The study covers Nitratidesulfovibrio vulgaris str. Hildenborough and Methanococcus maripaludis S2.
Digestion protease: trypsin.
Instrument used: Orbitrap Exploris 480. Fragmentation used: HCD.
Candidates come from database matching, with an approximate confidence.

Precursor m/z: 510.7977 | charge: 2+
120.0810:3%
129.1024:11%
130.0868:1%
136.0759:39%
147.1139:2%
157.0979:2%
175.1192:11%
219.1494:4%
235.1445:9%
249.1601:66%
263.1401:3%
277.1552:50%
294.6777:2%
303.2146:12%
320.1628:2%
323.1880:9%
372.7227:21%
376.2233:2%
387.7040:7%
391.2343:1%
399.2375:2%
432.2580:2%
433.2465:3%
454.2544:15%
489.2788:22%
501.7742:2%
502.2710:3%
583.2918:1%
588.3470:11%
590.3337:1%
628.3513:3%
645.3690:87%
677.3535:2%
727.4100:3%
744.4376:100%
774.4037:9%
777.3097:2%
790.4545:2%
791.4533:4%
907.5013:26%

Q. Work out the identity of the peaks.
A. {"175.1192": "y1+", "303.2146": "y2+", "432.2580": "y3+", "489.2788": "y4+", "588.3470": "y5+", "294.6777": "y5++", "645.3690": "y6+", "323.1880": "y6++", "744.4376": "y7+", "372.7227": "y7++", "907.5013": "y8+", "454.2544": "y8++", "277.1552": "b2+", "376.2233": "b3+", "433.2465": "b4+", "727.4100": "y7-NH3+", "249.1601": "a2+", "129.1024": "int(VG-CO)", "157.0979": "int(VG)", "235.1445": "int(YV-CO)", "263.1401": "int(YV)", "320.1628": "int(YVG)", "136.0759": "imm. Y"}

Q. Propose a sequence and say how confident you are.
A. IYVGVGEKR
Confidence: very high